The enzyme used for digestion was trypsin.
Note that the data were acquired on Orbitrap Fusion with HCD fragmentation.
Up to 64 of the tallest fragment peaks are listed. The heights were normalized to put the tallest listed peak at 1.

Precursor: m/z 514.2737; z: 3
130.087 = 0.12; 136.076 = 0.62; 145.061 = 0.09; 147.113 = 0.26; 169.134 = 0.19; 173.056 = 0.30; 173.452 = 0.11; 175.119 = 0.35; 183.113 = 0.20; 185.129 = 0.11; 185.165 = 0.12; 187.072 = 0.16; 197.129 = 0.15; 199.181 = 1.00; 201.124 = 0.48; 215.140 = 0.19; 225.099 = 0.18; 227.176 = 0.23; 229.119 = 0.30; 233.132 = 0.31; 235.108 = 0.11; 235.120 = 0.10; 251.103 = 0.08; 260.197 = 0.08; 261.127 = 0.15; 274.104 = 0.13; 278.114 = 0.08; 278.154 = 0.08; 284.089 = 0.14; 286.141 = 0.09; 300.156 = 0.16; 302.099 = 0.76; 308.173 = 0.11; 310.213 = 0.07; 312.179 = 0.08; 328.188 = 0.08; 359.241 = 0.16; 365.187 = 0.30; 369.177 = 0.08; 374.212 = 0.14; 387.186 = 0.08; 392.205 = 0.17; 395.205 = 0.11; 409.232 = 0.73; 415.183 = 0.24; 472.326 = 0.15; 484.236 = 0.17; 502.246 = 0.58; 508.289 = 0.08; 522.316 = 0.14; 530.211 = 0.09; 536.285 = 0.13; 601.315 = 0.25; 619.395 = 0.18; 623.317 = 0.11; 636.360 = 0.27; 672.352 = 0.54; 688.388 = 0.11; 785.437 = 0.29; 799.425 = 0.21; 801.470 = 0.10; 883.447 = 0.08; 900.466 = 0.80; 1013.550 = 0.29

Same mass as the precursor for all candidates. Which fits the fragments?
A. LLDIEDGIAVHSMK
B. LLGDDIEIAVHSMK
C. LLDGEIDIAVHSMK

C. Totals of matched b and y ions: 8 for A, 8 for B and 10 for C.

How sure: 0.99
Peak annotations: {"y1-NH3": 130.087, "y1": 147.113, "a2": 199.181, "b2": 227.176, "y2-NH3": 261.127, "y2": 278.154, "int(DGE-H2O)": 284.089, "int(LDG)": 286.141, "int(GEI)": 300.156, "int(DGE)": 302.099, "int(AVH)": 308.173, "y3": 365.187, "int(AVHS)": 395.205, "int(LDGE)": 415.183, "y4-H2O": 484.236, "y4": 502.246, "y5": 601.315, "y6": 672.352, "y7": 785.437, "y8": 900.466, "y9": 1013.550}